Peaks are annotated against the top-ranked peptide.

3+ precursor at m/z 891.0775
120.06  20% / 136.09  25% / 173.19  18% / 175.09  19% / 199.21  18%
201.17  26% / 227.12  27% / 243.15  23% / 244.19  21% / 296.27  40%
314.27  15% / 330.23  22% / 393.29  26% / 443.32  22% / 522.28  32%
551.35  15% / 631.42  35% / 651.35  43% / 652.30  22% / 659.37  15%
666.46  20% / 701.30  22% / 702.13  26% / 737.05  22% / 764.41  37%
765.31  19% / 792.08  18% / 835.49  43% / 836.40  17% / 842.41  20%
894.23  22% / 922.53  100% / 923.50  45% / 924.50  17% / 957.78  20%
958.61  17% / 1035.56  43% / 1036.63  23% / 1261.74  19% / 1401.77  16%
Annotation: {"y1": 175.09, "y3": 393.29, "y4": 522.28, "y5": 651.35, "y6": 764.41, "y7": 835.49, "y8": 922.53, "y9": 1035.56, "y11": 1261.74, "y11(2+)": 631.42, "b2": 201.17, "b3": 314.27, "b4": 443.32, "b6": 659.37, "b6(2+)": 330.23, "y13-H3PO4": 1401.77, "y13-H3PO4(2+)": 701.30, "y14-H3PO4(2+)": 737.05, "y18-H3PO4(2+)": 894.23, "b3-H2O": 296.27, "a2": 173.19, "imm(F)": 120.06, "y5 iso1": 652.30, "y6 iso1": 765.31, "y7 iso1": 836.40, "y8 iso1": 923.50, "y9 iso1": 1036.63}
Top candidate: LSLESEGAGEGAAAS(ph)PELSALEEAFR (confident, 99%)
Share of listed intensity explained: 75%; Bonds covered: 13 of 25; Source protein: Tubulin polymerization-promoting protein (TPPP, O94811); Species: Homo sapiens; Neutral mass: 2670.211 Da

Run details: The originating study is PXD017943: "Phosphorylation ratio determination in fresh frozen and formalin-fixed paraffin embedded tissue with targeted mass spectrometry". The analysed material came from Homo sapiens. The sample: material: fresh frozen brain tissue; clinical group: normal brain. These spectra were measured on Orbitrap Fusion Lumos. Low-resolution MS/MS; allow 0.5 m/z on fragment masses.